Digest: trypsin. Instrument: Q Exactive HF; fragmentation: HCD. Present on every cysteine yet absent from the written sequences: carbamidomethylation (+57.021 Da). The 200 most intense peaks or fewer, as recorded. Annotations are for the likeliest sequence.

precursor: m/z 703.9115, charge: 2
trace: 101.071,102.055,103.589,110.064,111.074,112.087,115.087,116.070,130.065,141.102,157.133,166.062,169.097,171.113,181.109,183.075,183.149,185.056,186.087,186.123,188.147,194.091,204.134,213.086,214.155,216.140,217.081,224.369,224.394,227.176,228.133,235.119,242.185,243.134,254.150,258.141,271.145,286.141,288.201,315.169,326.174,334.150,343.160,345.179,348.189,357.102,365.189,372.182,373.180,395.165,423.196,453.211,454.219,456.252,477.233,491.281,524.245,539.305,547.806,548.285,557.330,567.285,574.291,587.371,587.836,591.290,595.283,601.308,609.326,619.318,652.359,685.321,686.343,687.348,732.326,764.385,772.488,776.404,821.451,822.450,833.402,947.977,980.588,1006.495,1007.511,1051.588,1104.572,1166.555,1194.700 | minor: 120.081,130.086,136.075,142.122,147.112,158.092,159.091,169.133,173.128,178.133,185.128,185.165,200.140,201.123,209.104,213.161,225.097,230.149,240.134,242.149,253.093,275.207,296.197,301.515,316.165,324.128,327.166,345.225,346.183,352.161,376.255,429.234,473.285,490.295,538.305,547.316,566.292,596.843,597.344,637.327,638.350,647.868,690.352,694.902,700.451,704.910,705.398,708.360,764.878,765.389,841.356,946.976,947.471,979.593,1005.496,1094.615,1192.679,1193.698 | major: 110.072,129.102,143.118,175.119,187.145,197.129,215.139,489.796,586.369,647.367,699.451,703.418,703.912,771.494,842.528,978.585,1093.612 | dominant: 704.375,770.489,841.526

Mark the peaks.
y1 +R	175.119
y2 +L	288.201
y3 +G	345.225
y4 +Q	473.285
y5 +I	586.369
y6 +L	699.451
y7 +A	770.489
y8 +A	841.526
y9 +H	978.585
y9²⁺	489.796
y10 +D	1093.612
y11 +V	1192.679
y11²⁺	596.843
y12²⁺ +T	647.367
b2 +IT	215.139
b4 +VD	429.234
b5 +H	566.292
b6 +A	637.327
b8 +AL	821.451
y1-NH3	158.092
y4-NH3	456.252
y10-H2O²⁺	538.305
y11-H2O²⁺	587.836
b2-H2O	197.129
b3-H2O	296.197
b5-H2O	548.285
b6-H2O	619.318
b7-H2O	690.352
a2	187.145
parent-H2O²⁺	694.902
parent²⁺	703.912
internal-GL-CO	143.118
internal-AL-CO	157.133
internal-GL	171.113
internal-TV-CO	173.128
internal-HA-CO	181.109
internal-AL	185.128
internal-QG	186.087
internal-TV	201.123
internal-HA	209.104
internal-IQ-CO	214.155
internal-DH-CO	225.097
internal-LI	227.176
internal-IQ	242.149
internal-DH	253.093
internal-DHA	324.128
internal-VDH	352.161
internal-DHAA	395.165
internal-VDHA	423.196
internal-TVDH	453.211
Imm-Q	101.071
Imm-H	110.072
Imm-R-NH3	112.087
Imm-H iso1	111.074
a2 iso1	188.147
b2 iso1	216.140
y9²⁺ iso1	490.295
y5 iso1	587.371
y11²⁺ iso1	597.344
y12²⁺ iso1	647.868
y6 iso1	700.451
y7 iso1	771.494
b8 iso1	822.450
y8 iso1	842.528
y9 iso1	979.593
y9 iso2	980.588
y10 iso1	1094.615

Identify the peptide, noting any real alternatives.
1. ITVDHAALIQGLR | 0.99

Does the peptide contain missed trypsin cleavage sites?
Zero.

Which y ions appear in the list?
y1, y2, y3, y4, y5, y6, y7, y8, y9, y10, y11 and y12.

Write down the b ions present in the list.
b2, b4, b5, b6 and b8.